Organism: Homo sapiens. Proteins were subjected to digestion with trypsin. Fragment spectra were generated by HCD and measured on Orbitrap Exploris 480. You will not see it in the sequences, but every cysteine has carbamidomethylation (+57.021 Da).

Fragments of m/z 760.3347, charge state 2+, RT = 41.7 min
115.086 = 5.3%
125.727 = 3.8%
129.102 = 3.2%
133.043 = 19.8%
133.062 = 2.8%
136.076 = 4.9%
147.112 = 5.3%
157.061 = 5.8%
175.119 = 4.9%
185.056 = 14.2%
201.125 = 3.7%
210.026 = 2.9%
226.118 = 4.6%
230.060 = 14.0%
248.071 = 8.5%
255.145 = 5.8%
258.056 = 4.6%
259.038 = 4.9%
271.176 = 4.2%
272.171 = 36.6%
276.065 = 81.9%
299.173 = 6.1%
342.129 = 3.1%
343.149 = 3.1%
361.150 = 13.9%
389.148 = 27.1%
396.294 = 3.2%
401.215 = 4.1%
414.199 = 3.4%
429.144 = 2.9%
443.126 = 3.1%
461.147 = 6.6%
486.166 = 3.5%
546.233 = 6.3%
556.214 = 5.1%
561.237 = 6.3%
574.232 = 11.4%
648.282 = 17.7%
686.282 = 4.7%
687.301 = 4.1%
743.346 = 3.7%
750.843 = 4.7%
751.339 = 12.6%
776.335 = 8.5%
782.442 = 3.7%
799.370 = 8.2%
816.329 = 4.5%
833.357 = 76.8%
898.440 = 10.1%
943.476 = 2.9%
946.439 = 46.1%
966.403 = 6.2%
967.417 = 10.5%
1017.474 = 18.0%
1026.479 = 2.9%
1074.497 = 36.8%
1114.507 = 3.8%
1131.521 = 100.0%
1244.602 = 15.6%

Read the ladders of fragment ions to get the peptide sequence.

Converting the precursor at m/z 760.3347 (2+) to neutral mass gives 1518.655 Da.

Here is the y series, read from the C-terminus and starting from water plus a proton (19.018):
y1 175.119: +156.101 = R
y2 272.171: +97.052 = P
y3 401.215: +129.044 = E
y5 648.282: +247.067 = perhaps C(+57.02) + S (order unknown)
y6 776.335: +128.053 = Q
y7 833.357: +57.022 = G
y8 946.439: +113.082 = L/I
y9 1017.474: +71.035 = A
y10 1074.497: +57.023 = G
y11 1131.521: +57.024 = G
y12 1244.602: +113.081 = L/I
Last y ion to MH+: 275.06 = perhaps C(+57.02) + D (order unknown)

The b series is read from the N-terminus and starts from a proton (1.007):
b2 276.065: +275.058 = perhaps C(+57.02) + D (order unknown)
b3 389.148: +113.083 = L/I
b 574.232: +185.084 = perhaps A + N, or G + Q (order unknown)

Result: <275.058>LGGALGQ<247.067>EPR, incomplete where a mass is shown. L stands for leucine or isoleucine, which have the same mass.

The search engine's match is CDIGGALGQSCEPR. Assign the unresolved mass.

- C(cam)D: calculated 275.058, observed 275.058
- SC(cam): calculated 247.063, observed 247.067
Peptide mass: 1518.656 Da (calculated).

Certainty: secure, 99%
Peak identities: [(1131.521, "y11"), (276.065, "b2"), (833.357, "y7"), (946.439, "y8"), (1074.497, "y10"), (272.171, "y2"), (389.148, "b3"), (133.043, "a1"), (1017.474, "y9"), (648.282, "y5"), (1244.602, "y12"), (361.150, "a3"), (574.232, "b6"), (776.335, "y6"), (248.071, "a2"), (546.233, "a6"), (299.173, "int(LGQ)"), (255.145, "y2-NH3"), (556.214, "b6-H2O"), (175.119, "y1"), (258.056, "b2-H2O"), (816.329, "y7-NH3"), (401.215, "y3")]